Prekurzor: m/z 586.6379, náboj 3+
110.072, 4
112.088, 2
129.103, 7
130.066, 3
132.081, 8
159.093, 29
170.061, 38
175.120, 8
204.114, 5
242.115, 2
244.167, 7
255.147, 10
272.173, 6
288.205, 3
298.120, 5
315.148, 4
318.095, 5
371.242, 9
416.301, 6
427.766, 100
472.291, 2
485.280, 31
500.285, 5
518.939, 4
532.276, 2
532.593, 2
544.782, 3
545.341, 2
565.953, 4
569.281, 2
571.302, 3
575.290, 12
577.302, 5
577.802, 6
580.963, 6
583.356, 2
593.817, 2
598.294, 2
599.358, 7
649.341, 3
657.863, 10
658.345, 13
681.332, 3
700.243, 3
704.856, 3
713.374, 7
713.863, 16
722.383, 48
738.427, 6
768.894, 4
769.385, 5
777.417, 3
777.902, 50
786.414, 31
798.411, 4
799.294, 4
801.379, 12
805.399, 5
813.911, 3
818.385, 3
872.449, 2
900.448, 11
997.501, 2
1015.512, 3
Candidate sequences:
#1 WQENQERIEEIRK - 99%
Modifications: none; Molecular formula: C75H120N24O25; Monoisotopic mass: 1756.8856 Da; Cleavages seen: 6 of 12; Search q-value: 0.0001; Source protein: CRISPR-associated protein APE2256 (DEACI_0431, A0A8S0WQR9); Position in protein: 38-50; Observed mass: 1756.892 Da; Order not fixed by the main ion series: N4-E6, R7-E9, I11-K13
Explained peaks:
110.072, 4 <?>
112.088, 2 <imm. R-NH3>
129.103, 7 <y1-H2O>
130.066, 3 <?>
132.081, 8 <?>
159.093, 29 <imm. W>
170.061, 38 <?>
175.120, 8 <?>
204.114, 5 <?>
242.115, 2 <?>
244.167, 7 <?>
255.147, 10 <?>
272.173, 6 <?>
288.205, 3 <?>
298.120, 5 <b2-NH3>
315.148, 4 <b2>
318.095, 5 <?>
371.242, 9 <?>
416.301, 6 <y3>
427.766, 100 <?>
472.291, 2 <y7++>
485.280, 31 <?>
500.285, 5 <?>
518.939, 4 <?>
532.276, 2 <?>
532.593, 2 <?>
544.782, 3 <?>
545.341, 2 <y4>
565.953, 4 <?>
569.281, 2 <?>
571.302, 3 <?>
575.290, 12 <?>
577.302, 5 <?>
577.802, 6 <?>
580.963, 6 <precursor-NH3+++>
583.356, 2 <?>
593.817, 2 <?>
598.294, 2 <?>
599.358, 7 <?>
649.341, 3 <y10-NH3++>
657.863, 10 <y10++>
658.345, 13 <?>
681.332, 3 <?>
700.243, 3 <?>
704.856, 3 <?>
713.374, 7 <y11-H2O++>
713.863, 16 <y11-NH3++>
722.383, 48 <y11++>
738.427, 6 <?>
768.894, 4 <?>
769.385, 5 <?>
777.417, 3 <y12-H2O++>
777.902, 50 <y12-NH3++>
786.414, 31 <y12++>
798.411, 4 <?>
799.294, 4 <?>
801.379, 12 <?>
805.399, 5 <?>
813.911, 3 <?>
818.385, 3 <?>
872.449, 2 <?>
900.448, 11 <?>
997.501, 2 <?>
1015.512, 3 <?>

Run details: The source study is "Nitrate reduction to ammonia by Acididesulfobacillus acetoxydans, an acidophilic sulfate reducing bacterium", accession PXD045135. Source organism: Acididesulfobacillus acetoxydans. Peptides were generated by digestion with trypsin. Mass spectrometer: Orbitrap Exploris 480. Fragmentation method: HCD.